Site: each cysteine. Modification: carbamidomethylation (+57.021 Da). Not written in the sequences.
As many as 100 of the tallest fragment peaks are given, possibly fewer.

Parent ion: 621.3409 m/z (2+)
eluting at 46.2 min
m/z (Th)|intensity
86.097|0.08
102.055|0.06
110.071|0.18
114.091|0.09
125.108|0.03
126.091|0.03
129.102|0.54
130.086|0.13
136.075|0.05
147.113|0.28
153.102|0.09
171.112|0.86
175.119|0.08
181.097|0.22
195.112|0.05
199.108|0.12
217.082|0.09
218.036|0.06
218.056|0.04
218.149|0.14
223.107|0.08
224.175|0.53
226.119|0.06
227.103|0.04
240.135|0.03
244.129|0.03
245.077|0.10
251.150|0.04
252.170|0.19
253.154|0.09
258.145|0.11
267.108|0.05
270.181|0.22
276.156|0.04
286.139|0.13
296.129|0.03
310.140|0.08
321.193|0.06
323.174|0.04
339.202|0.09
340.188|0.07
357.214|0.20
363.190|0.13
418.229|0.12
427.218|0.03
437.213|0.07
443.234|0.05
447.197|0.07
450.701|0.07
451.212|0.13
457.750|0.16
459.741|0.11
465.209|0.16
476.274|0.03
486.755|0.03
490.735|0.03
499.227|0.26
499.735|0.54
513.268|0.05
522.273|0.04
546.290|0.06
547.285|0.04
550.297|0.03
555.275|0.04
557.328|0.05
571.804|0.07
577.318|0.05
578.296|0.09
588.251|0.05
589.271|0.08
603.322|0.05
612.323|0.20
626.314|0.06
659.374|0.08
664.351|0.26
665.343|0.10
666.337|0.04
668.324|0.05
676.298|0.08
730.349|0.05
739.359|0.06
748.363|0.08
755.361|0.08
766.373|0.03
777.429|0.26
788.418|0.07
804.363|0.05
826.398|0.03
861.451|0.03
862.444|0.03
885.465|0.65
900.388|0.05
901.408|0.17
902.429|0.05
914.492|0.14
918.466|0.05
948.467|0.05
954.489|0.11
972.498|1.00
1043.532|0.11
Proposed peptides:
- VK[+42.0106]SPELQAEAK (confidence 0.75)
- [+42.0106]-VKSPELQAEAK (confidence 0.10)
Too few site-determining ions to place the modification firmly.
Protein match: Apolipoprotein A-II (APOA2, P02652) | Position in protein: 52-62
Matched peaks, taking the likeliest candidate:
86.10	Imm-L/I
102.06	Imm-E
126.09	Imm-K(ac)-NH3
129.10	y1-H2O
130.09	y1-NH3
147.11	y1
218.15	y2
252.17	b2-H2O
253.15	b2-NH3
270.18	b2
339.20	b3-H2O
340.19	b3-NH3
357.21	b3
418.23	y4
427.22	internal SPEL
443.23	y8++
486.76	y9++
546.29	y5
571.80	y10++
659.37	y6
668.32	internal PELQAE
788.42	y7
885.47	y8
954.49	y9-H2O
972.50	y9

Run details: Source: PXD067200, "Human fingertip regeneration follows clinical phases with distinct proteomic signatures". Sampled organism(s): Homo sapiens. Proteins were subjected to digestion with trypsin. What were the spectra measured on? Q Exactive HF.